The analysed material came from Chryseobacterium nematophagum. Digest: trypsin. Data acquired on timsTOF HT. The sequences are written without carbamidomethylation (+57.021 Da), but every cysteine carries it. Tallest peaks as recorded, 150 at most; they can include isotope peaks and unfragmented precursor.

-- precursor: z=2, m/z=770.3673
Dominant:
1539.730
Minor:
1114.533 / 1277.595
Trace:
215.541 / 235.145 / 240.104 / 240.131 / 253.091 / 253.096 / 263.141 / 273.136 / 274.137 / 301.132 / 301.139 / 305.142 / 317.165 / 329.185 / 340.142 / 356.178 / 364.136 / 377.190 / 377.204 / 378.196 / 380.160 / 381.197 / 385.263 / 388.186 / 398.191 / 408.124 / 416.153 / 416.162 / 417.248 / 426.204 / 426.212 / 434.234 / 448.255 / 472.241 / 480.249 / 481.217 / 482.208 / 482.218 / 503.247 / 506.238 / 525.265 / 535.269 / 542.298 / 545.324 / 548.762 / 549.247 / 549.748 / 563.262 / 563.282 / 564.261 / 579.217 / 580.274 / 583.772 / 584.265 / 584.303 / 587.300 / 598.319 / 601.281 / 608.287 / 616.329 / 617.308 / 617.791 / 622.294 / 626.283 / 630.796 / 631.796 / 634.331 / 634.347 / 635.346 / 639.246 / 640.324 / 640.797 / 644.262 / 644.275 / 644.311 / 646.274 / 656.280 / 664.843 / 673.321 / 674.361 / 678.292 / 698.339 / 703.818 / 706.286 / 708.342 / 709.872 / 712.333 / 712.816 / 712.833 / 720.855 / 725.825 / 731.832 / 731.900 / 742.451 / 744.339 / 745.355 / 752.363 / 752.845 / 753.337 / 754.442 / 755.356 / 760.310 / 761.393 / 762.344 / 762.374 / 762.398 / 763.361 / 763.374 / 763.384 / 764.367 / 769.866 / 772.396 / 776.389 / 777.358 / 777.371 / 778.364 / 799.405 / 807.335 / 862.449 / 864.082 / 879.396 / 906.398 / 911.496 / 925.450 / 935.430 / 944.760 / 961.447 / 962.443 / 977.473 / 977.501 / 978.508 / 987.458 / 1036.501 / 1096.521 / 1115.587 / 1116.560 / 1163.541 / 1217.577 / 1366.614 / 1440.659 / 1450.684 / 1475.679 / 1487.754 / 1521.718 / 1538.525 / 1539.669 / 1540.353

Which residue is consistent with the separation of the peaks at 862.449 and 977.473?
The interval measures 115.024 and matches aspartate (D), residue mass 115.027.

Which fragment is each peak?
235.145 (a2), 263.141 (b2), 329.185 (internal KEA), 426.204 (b3), 472.241 (internal DVEK), 506.238 (y4), 535.269 (a4), 548.762 (y9-18^2), 563.262 (b4), 564.261 (b4 M+1), 579.217 (internal YYHD), 616.329 (y5-18), 617.308 (y5-17), 617.791 (b10^2), 634.331 (y5), 678.292 (b5), 763.374 (y6), 777.358 (b6), 778.364 (b6 M+1), 862.449 (y7), 906.398 (b7), 977.473 (y8), 1096.521 (y9-18), 1114.533 (y9), 1163.541 (b9), 1277.595 (y10), 1440.659 (y11), 1539.730 (parent)

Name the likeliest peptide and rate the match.
VYYHDVEKEAMR [0.99]